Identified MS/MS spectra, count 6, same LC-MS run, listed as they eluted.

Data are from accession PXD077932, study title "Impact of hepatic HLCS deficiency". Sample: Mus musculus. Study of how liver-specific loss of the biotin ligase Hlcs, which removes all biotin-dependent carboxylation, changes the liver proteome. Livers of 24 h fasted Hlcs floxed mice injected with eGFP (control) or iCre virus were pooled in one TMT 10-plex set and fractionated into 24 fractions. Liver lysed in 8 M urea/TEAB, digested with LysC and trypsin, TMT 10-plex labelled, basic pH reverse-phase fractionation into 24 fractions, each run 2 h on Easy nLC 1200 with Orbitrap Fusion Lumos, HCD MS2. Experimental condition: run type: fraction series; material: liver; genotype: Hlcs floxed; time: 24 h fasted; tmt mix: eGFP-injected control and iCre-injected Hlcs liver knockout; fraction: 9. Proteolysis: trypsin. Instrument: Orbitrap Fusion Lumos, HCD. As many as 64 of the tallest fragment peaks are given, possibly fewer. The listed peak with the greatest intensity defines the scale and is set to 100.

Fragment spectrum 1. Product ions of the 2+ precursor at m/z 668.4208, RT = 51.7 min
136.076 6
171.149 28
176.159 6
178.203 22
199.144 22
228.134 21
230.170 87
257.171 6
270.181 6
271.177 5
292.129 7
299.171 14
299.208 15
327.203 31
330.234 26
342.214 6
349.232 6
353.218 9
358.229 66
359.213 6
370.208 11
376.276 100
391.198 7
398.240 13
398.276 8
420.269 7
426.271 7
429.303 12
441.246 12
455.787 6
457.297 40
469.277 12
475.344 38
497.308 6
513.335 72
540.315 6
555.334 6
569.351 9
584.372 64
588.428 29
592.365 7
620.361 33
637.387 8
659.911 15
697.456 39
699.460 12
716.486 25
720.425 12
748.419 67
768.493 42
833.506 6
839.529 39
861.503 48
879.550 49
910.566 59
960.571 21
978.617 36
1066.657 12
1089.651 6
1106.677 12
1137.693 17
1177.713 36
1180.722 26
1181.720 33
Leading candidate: VVAGVAAALAHK[TMT6plex]
Posterior probability: 99%
Close rivals: none in contention
Peak assignments: 171.149 [a2] | 199.144 [b2] | 228.134 [internal VAG] | 230.170 [tag ion] | 270.181 [b3] | 299.171 [internal AGVA] | 299.208 [a4] | 327.203 [b4] | 376.276 [y1] | 398.276 [a5] | 420.269 [y6^2] | 426.271 [b5] | 455.787 [y7^2] | 497.308 [b6] | 513.335 [y2] | 569.351 [y10^2] | 584.372 [y3] | 659.911 [p-NH3^2] | 697.456 [y4] | 768.493 [y5] | 839.529 [y6] | 910.566 [y7] | 960.571 [b11] | 1066.657 [y9] | 1137.693 [y10]

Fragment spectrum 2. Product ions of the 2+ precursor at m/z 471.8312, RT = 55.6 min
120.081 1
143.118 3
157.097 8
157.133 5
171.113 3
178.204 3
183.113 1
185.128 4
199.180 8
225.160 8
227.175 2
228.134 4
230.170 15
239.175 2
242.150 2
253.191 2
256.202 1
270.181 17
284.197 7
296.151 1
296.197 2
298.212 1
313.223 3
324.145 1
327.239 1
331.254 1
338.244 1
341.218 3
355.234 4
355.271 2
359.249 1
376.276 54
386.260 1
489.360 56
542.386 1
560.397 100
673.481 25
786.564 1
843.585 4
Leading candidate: VGLIALK[TMT6plex]
Posterior probability: 99%
Close rivals: none in contention
Peak assignments: 143.118 [internal GL-CO] | 157.097 [b2] | 157.133 [internal IA-CO] | 171.113 [internal GL] | 185.128 [internal IA] | 199.180 [internal LI-CO] | 227.175 [internal LI] | 230.170 [tag ion] | 270.181 [b3] | 284.197 [internal GLI] | 298.212 [internal LIA] | 355.234 [internal GLIA] | 359.249 [y1-NH3] | 376.276 [y1] | 489.360 [y2] | 542.386 [y3-H2O] | 560.397 [y3] | 673.481 [y4] | 786.564 [y5] | 843.585 [y6]

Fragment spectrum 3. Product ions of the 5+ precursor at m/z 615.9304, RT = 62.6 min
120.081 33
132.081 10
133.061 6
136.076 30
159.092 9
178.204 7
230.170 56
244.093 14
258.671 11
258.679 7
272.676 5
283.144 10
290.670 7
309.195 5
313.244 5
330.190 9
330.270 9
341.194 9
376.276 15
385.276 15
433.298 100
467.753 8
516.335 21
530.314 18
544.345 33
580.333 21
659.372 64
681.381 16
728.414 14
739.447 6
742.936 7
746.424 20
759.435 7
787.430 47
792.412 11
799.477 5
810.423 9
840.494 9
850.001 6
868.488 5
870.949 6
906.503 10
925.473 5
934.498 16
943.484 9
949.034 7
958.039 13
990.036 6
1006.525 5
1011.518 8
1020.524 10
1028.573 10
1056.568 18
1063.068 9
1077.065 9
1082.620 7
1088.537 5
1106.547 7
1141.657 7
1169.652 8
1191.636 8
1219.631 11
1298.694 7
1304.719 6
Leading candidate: K[TMT6plex]WDQFYSETLGRPTTLIETM[Oxidation]GK[TMT6plex]
Posterior probability: 98%
Close rivals: none in contention
Peak assignments: 120.081 [imm. F] | 136.076 [imm. Y] | 159.092 [imm. W] | 230.170 [tag ion] | 244.093 [internal DQ] | 258.671 [y3-CH4SO^2] | 272.676 [b2^2] | 290.670 [y3^2] | 309.195 [y4-CH4SO^2] | 330.190 [b3^2] | 330.270 [a1] | 341.194 [y4^2] | 376.276 [y1] | 433.298 [y2] | 467.753 [b5^2] | 516.335 [y3-CH4SO] | 544.345 [b2] | 580.333 [y3] | 659.372 [b3] | 681.381 [y4] | 746.424 [y11^2] | 759.435 [a4] | 787.430 [b4] | 792.412 [y5-H2O] | 810.423 [y5] | 870.949 [b12^2] | 906.503 [a5] | 934.498 [b5] | 958.039 [y16-CH4SO^2] | 990.036 [y16^2] | 1011.518 [b15-H2O^2] | 1020.524 [b15^2] | 1077.065 [b16^2]

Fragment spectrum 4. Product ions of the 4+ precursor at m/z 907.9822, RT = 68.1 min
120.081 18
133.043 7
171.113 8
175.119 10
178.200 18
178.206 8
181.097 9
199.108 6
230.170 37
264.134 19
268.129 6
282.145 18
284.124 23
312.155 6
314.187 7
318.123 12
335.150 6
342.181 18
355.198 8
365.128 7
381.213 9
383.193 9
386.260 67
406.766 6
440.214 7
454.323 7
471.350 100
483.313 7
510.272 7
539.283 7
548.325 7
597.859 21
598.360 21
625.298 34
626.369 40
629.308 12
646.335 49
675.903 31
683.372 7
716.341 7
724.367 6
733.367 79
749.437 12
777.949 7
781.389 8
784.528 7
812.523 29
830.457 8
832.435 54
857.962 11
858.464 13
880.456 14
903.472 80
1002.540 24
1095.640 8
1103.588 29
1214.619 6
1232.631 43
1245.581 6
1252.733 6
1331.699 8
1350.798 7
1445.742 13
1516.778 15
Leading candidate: LK[TMT6plex]PPFPADVGVFGC[Carbamidomethyl]PTTVANVETVAVSPTIC[Carbamidomethyl]R
Posterior probability: 99%
Close rivals: none in contention
Peak assignments: 120.081 [imm. F] | 133.043 [imm. C(cam)] | 171.113 [internal VA] | 175.119 [y1] | 181.097 [internal PT-H2O] | 199.108 [internal PT] | 230.170 [tag ion] | 284.124 [internal PAD] | 318.123 [y2-NH3] | 335.150 [y2] | 342.181 [internal PPF] | 355.198 [internal AVSP] | 365.128 [internal FGC[Carbamidomethyl]] | 383.193 [internal PADV] | 406.766 [b5^2] | 440.214 [internal PADVG] | 454.323 [b2-NH3] | 471.350 [b2] | 510.272 [internal PPFPA] | 539.283 [internal PADVGV] | 548.325 [b8^2] | 597.859 [b9^2] | 598.360 [b9^2 13C] | 625.298 [internal PPFPAD] | 626.369 [b10^2] | 629.308 [y5-NH3] | 646.335 [y5] | 675.903 [b11^2] | 716.341 [y6-NH3] | 733.367 [y6] | 749.437 [b12^2] | 777.949 [b13^2] | 784.528 [a5] | 812.523 [b5] | 832.435 [y7] | 857.962 [b14^2] | 858.464 [b14^2 13C] | 903.472 [y8] | 1002.540 [y9] | 1095.640 [b8] | 1103.588 [y10] | 1214.619 [y11-H2O] | 1232.631 [y11] | 1331.699 [y12] | 1350.798 [b11] | 1445.742 [y13] | 1516.778 [y14]

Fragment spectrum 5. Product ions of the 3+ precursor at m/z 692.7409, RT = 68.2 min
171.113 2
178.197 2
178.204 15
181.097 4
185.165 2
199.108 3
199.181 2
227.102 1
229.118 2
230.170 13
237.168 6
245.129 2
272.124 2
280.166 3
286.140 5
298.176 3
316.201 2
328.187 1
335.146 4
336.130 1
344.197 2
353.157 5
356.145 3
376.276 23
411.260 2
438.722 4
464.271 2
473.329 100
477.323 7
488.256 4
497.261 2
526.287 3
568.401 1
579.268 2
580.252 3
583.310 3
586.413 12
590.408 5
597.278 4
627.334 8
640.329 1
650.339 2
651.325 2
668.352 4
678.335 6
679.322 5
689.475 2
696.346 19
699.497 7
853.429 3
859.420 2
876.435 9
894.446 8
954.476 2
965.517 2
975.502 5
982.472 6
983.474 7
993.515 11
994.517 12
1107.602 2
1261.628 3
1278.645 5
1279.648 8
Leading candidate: QSHPFVPTVLDGVLLPK[TMT6plex]
Posterior probability: 99%
Close rivals: none in contention
Peak assignments: 171.113 [internal PT-CO] | 181.097 [internal PT-H2O] | 199.108 [internal PT] | 229.118 [internal LD] | 230.170 [tag ion] | 237.168 [y2^2] | 245.129 [internal PF] | 272.124 [internal DGV] | 280.166 [internal VPT-H2O] | 286.140 [internal LDG] | 298.176 [internal VPT] | 328.187 [internal VLD] | 335.146 [b3-H2O] | 336.130 [b3-NH3] | 344.197 [internal PFV] | 353.157 [b3] | 376.276 [y1] | 411.260 [internal PTVL] | 438.722 [b8-H2O^2] | 473.329 [y2] | 488.256 [b9-H2O^2] | 497.261 [b9^2] | 526.287 [internal PTVLD] | 568.401 [y3-H2O] | 579.268 [b5-H2O] | 580.252 [b5-NH3] | 583.310 [internal PTVLDG] | 586.413 [y3] | 597.278 [b5] | 668.352 [a6] | 678.335 [b6-H2O] | 679.322 [b6-NH3] | 696.346 [b6] | 699.497 [y4] | 876.435 [b8-H2O] | 894.446 [b8] | 965.517 [a9] | 975.502 [b9-H2O] | 993.515 [b9] | 994.517 [b9 13C] | 1261.628 [b12-NH3] | 1278.645 [b12]

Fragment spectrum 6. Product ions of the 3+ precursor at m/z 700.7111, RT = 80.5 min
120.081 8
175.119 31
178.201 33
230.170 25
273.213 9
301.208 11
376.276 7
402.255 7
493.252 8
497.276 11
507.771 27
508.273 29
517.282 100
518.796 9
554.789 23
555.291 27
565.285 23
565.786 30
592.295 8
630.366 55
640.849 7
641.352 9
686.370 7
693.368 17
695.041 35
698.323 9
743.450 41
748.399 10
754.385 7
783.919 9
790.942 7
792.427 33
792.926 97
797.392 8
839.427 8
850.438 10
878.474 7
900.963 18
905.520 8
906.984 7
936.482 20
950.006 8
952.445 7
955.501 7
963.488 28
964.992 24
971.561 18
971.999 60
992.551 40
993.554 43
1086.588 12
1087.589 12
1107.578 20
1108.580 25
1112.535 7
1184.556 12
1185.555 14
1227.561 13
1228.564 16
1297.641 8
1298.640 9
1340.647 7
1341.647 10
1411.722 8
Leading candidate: [TMT6plex]-ATDLLLDDSLVSLFGNR with a sodium ion in place of a proton (+21.982 Da) (unlocalised)
Posterior probability: 90%
Close rivals: none in contention
Peak assignments: 120.081 [imm. F] | 175.119 [y1] | 230.170 [tag ion] | 273.213 [a1] | 301.208 [b1] | 402.255 [b2] | 493.252 [y4] | 517.282 [b3] | 630.366 [b4] | 693.368 [y6] | 695.041 [p-NH3^3] | 743.450 [b5] | 905.520 [y8] | 992.551 [y9] | 993.554 [y9 13C] | 1107.578 [y10] | 1108.580 [b8] | 1227.561 [y11-NH3] | 1228.564 [y11-NH3 13C] | 1340.647 [y12-NH3] | 1341.647 [y12-NH3 13C]